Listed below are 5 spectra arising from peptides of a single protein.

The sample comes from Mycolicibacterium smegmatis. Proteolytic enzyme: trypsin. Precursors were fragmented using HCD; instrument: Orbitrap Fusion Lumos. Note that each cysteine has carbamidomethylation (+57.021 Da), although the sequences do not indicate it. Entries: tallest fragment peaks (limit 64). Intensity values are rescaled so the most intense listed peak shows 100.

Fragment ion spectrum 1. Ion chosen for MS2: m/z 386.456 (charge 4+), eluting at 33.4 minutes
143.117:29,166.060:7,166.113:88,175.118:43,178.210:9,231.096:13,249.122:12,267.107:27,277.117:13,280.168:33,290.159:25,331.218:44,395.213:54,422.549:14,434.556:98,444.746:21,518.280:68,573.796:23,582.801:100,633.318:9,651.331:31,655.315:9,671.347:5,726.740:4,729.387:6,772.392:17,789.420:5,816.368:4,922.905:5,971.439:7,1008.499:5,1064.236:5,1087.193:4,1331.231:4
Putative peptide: AGLHEFVTELDRR
How sure: very high, 99%
Fragment matches:
175.118  y1 +R
331.218  y2 +R
166.113  y2²⁺
280.168  y4²⁺ +LD
789.420  y6 +TE
395.213  y6²⁺
444.746  y7²⁺ +V
518.280  y8²⁺ +F
582.801  y9²⁺ +E
651.331  y10²⁺ +H
434.556  y10³⁺
655.315  b6
671.347  y5-NH3
772.392  y6-NH3
573.796  y9-H2O²⁺
231.096  TE internal
249.122  EF-CO internal
267.107  HE internal
277.117  EF internal

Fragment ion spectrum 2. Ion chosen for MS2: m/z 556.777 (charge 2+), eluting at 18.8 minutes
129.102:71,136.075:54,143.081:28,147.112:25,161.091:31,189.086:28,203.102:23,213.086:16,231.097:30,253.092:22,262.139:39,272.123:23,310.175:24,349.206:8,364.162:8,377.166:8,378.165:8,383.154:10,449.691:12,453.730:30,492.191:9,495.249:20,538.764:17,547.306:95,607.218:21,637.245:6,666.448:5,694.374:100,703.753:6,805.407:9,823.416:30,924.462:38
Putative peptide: STTEFPTTTK
How sure: very high, 99%
Fragment matches:
147.112  y1 +K
349.206  y3 +TT
547.306  y5 +PT
694.374  y6 +F
823.416  y7 +E
924.462  y8 +T
189.086  b2 +ST
129.102  y1-H2O
805.407  y7-H2O
453.730  y8-H2O²⁺
272.123  b3-H2O
161.091  a2
262.139  a3
203.102  TT internal
213.086  TE-H2O internal
231.097  TE internal
378.165  TEF internal

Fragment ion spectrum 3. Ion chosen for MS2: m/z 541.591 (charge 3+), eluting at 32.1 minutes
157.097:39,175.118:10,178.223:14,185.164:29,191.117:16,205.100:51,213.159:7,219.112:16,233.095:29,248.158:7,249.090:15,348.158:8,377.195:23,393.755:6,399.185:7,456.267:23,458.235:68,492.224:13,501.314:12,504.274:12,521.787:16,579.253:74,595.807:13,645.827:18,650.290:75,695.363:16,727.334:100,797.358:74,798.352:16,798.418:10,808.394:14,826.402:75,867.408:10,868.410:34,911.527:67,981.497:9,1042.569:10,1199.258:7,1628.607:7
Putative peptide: RSVDPDGVFASDMAR
How sure: very high, 99%
Fragment matches:
175.118  y1 +R
377.195  y3 +MA
492.224  y4 +D
579.253  y5 +S
650.290  y6 +A
797.358  y7 +F
399.185  y7²⁺
458.235  b4
727.334  b7 +PDG
826.402  b8 +V
808.394  b8-H2O
157.097  GV internal
191.117  FA-CO internal
219.112  FA internal

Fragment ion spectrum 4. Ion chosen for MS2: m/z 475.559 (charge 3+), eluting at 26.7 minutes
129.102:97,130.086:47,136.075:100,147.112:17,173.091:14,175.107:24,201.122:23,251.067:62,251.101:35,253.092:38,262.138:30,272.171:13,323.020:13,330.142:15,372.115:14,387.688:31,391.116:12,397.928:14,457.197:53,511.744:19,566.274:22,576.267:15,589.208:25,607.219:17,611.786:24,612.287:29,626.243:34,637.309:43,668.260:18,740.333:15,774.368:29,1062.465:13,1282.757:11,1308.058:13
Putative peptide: TTAETFHAMYPR
How sure: very high, 99%
Fragment matches:
272.171  y2 +PR
566.274  y4 +MY
637.309  y5 +A
774.368  y6 +H
387.688  y6²⁺
511.744  y8²⁺ +TF
576.267  y9²⁺ +E
611.786  y10²⁺ +A
175.107  a2
136.075  imm Y
612.287  y10²⁺ iso1

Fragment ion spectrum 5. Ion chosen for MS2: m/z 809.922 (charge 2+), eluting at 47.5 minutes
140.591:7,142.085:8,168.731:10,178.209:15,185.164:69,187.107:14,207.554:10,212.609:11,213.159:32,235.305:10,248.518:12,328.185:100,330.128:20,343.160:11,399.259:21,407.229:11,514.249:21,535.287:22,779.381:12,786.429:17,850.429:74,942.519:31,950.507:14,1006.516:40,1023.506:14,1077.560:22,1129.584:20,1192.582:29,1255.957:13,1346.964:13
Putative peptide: LVDVDAGVSLDQLM(+15.99)K
How sure: very high, 99%
Fragment matches:
407.229  y3 +LM(+15.99)K
535.287  y4 +Q
850.429  y7 +SLD
1006.516  y9 +GV
1077.560  y10 +A
1192.582  y11 +D
213.159  b2 +LV
328.185  b3 +D
786.429  y7-CH4SO
942.519  y9-CH4SO
185.164  a2
187.107  VS internal
330.128  DVD internal
343.160  VDAG internal

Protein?
Decaprenylphosphoryl-beta-D-ribose oxidase (dprE1, A0R607).

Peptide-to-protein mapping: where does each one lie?
STTEFPTTTK (2-11), LVDVDAGVSLDQLMK (88-102), AGLHEFVTELDRR (393-405), TTAETFHAMYPR (421-432), RSVDPDGVFASDMAR (441-455).

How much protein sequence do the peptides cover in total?
A total of 65 of 460 residues (14%).